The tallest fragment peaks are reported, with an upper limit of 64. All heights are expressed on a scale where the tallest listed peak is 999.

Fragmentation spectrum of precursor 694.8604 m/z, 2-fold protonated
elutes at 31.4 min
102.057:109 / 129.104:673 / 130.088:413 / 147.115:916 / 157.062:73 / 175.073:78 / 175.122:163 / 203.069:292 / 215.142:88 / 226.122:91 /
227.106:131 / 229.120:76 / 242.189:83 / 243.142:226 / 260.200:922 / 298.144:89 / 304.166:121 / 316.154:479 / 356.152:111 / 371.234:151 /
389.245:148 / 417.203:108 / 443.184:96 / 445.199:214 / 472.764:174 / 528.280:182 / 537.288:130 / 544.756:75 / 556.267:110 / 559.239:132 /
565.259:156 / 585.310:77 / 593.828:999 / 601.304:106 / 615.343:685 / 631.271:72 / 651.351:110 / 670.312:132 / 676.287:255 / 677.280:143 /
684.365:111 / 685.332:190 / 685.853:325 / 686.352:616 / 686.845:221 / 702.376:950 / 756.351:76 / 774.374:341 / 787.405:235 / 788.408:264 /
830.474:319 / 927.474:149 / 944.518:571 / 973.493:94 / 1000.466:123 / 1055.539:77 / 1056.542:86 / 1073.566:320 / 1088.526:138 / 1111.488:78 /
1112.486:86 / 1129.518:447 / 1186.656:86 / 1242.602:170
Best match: SDLENKSPEEIK (99%)
Chemical formula: C58H97N15O24; Monoisotopic mass: 1387.6831 Da; Precursor mass error: +16.7 ppm; Cleavages seen: 9 of 11; Protein's organism: Carnobacterium divergens; Precursor neutral mass: 1387.706 Da; Residues whose order the peaks leave open: S1-D2, P8-E9
Explained peaks:
102.057:109 "immonium E" / 129.104:673 "y1-H2O" / 130.088:413 "y1-NH3" / 147.115:916 "y1" / 157.062:73 "n/a" / 175.073:78 "a2" / 175.122:163 "n/a" / 203.069:292 "b2" / 215.142:88 "n/a" / 226.122:91 "n/a" /
227.106:131 "int PE" / 229.120:76 "int DL" / 242.189:83 "y2-H2O" / 243.142:226 "n/a" / 260.200:922 "y2" / 298.144:89 "b3-H2O" / 304.166:121 "n/a" / 316.154:479 "b3" / 356.152:111 "int PEE" / 371.234:151 "y3-H2O" /
389.245:148 "y3" / 417.203:108 "a4" / 443.184:96 "int SPEE" / 445.199:214 "b4" / 472.764:174 "y8 2+" / 528.280:182 "y9-H2O 2+" / 537.288:130 "y9 2+" / 544.756:75 "n/a" / 556.267:110 "n/a" / 559.239:132 "b5" /
565.259:156 "b10 2+" / 585.310:77 "y10-NH3 2+" / 593.828:999 "y10 2+" / 601.304:106 "n/a" / 615.343:685 "y5" / 631.271:72 "n/a" / 651.351:110 "n/a" / 670.312:132 "b6-NH3" / 676.287:255 "n/a" / 677.280:143 "n/a" /
684.365:111 "y6-H2O" / 685.332:190 "n/a" / 685.853:325 "p-H2O 2+" / 686.352:616 "p-NH3 2+" / 686.845:221 "n/a" / 702.376:950 "y6" / 756.351:76 "n/a" / 774.374:341 "b7" / 787.405:235 "n/a" / 788.408:264 "n/a" /
830.474:319 "y7" / 927.474:149 "n/a" / 944.518:571 "y8" / 973.493:94 "n/a" / 1000.466:123 "b9" / 1055.539:77 "n/a" / 1056.542:86 "y9-NH3" / 1073.566:320 "y9" / 1088.526:138 "n/a" / 1111.488:78 "n/a" /
1112.486:86 "b10-NH3" / 1129.518:447 "b10" / 1186.656:86 "y10" / 1242.602:170 "b11"

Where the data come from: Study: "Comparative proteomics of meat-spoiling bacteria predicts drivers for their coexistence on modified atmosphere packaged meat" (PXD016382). Experimental condition: material: bacterial cells; medium: meat simulation medium; time: exponential growth phase. The enzyme used for digestion was trypsin. The instrument in this experiment was Q Exactive HF-X; ions were fragmented by HCD.